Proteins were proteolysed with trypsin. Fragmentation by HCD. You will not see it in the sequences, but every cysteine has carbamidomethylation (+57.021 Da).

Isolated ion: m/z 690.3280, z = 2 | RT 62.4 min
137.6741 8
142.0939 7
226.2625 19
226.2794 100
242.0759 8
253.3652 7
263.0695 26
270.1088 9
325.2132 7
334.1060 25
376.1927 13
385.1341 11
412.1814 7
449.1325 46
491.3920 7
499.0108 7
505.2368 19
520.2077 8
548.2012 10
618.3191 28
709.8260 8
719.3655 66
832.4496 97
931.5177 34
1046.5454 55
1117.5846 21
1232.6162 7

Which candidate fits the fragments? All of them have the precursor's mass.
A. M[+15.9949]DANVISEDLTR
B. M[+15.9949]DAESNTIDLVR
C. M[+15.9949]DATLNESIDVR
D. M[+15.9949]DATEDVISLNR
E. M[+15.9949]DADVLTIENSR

E, namely M[+15.9949]DADVLTIENSR. Looking at matched b and y ions, we get 5 for A, 5 for B, 5 for C, 5 for D and 13 for E.

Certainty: almost certain, 99%
Peak identities: 263.0695 is b2, 270.1088 is b3-CH4SO, 334.1060 is b3, 376.1927 is y3, 385.1341 is b4-CH4SO, 449.1325 is b4, 505.2368 is y4, 520.2077 is a5, 548.2012 is b5, 618.3191 is y5, 719.3655 is y6, 832.4496 is y7, 931.5177 is y8, 1046.5454 is y9, 1117.5846 is y10, 1232.6162 is y11